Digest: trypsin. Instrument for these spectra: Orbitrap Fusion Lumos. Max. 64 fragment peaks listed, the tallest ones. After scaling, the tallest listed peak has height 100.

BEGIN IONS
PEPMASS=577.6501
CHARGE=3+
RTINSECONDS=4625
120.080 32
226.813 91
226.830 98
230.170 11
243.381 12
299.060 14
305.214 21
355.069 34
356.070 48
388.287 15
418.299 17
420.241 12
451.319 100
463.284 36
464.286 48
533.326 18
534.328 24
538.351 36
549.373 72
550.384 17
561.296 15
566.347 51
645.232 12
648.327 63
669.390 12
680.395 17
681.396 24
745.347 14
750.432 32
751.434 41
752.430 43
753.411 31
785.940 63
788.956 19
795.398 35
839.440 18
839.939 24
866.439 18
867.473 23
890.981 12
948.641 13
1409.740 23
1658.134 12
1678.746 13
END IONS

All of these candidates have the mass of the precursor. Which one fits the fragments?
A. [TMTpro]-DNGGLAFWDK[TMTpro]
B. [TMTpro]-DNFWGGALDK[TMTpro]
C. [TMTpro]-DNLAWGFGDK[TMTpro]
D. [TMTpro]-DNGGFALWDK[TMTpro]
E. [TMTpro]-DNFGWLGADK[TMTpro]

D.

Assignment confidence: 99%
Ion assignments: imm(F) = 120.080; whole tag = 305.214; b1 = 420.241; y1 = 451.319; y2 = 566.347; b4 = 648.327; y3 = 752.430; b5 = 795.398; b6 = 866.439